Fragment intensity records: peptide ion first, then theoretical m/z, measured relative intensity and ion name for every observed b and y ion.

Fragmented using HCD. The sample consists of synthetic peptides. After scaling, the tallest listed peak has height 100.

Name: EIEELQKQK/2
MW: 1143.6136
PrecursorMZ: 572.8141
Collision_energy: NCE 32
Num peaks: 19
147.11 23 y1
243.13 34 b2
275.17 20 y2
322.71 3 y5++
372.18 17 b3
387.23 8 y6++
403.27 30 y3
451.75 31 y7++
501.22 9 b4
508.29 21 y8++
531.32 33 y4
614.30 5 b5
644.41 44 y5
742.36 3 b6
773.45 46 y6
870.46 3 b7
902.49 100 y7
998.52 8 b8
1015.58 2 y8

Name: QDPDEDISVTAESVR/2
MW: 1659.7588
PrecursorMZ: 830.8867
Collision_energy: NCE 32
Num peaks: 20
175.12 12 y1
244.09 16 b2
274.19 1 y2
341.15 1 b3
361.22 13 y3
456.17 1 b4
490.26 8 y4
561.30 15 y5
585.22 3 b5
662.35 47 y6
709.34 21 y13++
761.42 25 y7
848.45 100 y8
900.36 1 b8
961.53 38 y9
1076.56 33 y10
1205.60 21 y11
1320.63 14 y12
1417.68 42 y13
1532.71 1 y14

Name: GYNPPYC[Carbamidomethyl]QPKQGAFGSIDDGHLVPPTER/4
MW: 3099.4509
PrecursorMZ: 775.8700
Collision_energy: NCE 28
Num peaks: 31
175.12 9 y1
221.09 20 b2
300.16 4 y5++
335.14 11 b3
474.77 4 y8++
502.26 6 y4
503.28 6 y9++
560.79 5 y10++
599.31 100 y5
618.30 4 y11++
675.34 3 y19+++
698.38 28 y6
707.70 4 y20+++
718.36 4 y13++
746.87 7 y14++
750.38 2 y21+++
803.73 3 y22+++
811.47 16 y7
820.41 5 y15++
858.08 5 y23+++
884.44 11 y17++
890.43 28 y24+++
899.42 2 b25+++
922.78 38 y25+++
948.47 4 y18++
1005.55 4 y9
1012.51 2 y19++
1061.04 5 y20++
1120.57 2 y10
1235.60 4 y11
1335.14 2 y24++

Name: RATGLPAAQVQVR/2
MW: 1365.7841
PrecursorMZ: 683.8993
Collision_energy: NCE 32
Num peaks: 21
175.12 87 y1
274.19 10 y2
334.20 7 b7++
369.72 26 b8++
386.21 13 b4
433.75 16 b9++
434.75 11 y8++
483.28 18 b10++
499.30 48 b5
596.84 6 b12++
667.39 24 b7
700.41 13 y6
738.43 30 b8
866.48 58 b9
868.50 100 y8
965.55 38 b10
1038.61 11 y10
1093.61 38 b11
1139.65 29 y11
1192.68 35 b12
1210.69 51 y12